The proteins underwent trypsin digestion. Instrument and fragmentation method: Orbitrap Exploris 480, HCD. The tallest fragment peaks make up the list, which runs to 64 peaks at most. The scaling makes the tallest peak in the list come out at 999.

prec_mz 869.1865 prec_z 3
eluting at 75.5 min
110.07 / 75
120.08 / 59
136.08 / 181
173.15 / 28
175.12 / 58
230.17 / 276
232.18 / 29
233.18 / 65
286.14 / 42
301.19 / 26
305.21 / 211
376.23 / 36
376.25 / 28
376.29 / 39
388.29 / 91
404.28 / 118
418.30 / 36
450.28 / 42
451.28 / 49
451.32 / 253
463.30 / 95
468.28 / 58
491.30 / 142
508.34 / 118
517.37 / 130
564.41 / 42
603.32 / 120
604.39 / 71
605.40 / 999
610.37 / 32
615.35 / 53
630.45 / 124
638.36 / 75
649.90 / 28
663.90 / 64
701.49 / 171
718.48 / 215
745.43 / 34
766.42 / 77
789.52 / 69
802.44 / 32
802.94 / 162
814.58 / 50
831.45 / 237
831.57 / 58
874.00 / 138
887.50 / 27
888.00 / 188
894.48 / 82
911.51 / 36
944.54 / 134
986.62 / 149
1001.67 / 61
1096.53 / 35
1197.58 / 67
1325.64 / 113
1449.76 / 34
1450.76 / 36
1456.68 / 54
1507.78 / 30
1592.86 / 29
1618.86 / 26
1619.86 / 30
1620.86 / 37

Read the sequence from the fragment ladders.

For the precursor at m/z 869.1865 in charge state 3+, the neutral mass is 2604.538 Da.

y ladder, starting at 19.018 for water plus a proton, read from the C-terminus:
y1 451.32: +432.30 = K(+304.21)
y2 508.34: +57.02 = G
y3 605.40: +97.06 = P
y4 718.48: +113.08 = L/I
y5 831.57: +113.09 = L/I
y7 1001.67: +170.10 = a gap that may be A + V, or G + L/I (this step gives no order)
Step from the last y ion to MH+: 1603.87 = a gap that this step does not resolve

From the N-terminus, the b series, with one proton (1.007) as its origin:
b1 491.30: +490.29 = W with the terminal +304.21
b2 638.36: +147.06 = F
b3 766.42: +128.06 = Q
b4 894.48: +128.06 = Q

b 894.48 plus y 1001.67 differs from the neutral mass plus two protons by 710.40 = a gap that this step does not resolve

These singly charged ions give only part of the sequence: (+304.21)-WFQQ<710.40><170.10>LLPGK(+304.21). I and L are not distinguished.

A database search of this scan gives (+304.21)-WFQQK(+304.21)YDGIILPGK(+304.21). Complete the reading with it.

710.40: K(+304.21)YD, 710.392 by calculation
170.10: GI, 170.106 by calculation
The peptide's calculated mass is 2604.525 Da.

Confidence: 99%
Fragment assignments: y1 451.32 | y2 508.34 | y3 605.40 | y4 718.48 | y5 831.57 | y7 1001.67 | b1 491.30 | b2 638.36 | b3 766.42 | b4 894.48 | b5^2+ 663.90 | b6^2+ 745.43 | b7^2+ 802.94 | b8^2+ 831.45 | b9^2+ 888.00 | b10^2+ 944.54 | a1 463.30 | a2 610.37 | internal DGI 286.14 | Imm-F 120.08 | Imm-Y 136.08 | cleaved tag 305.21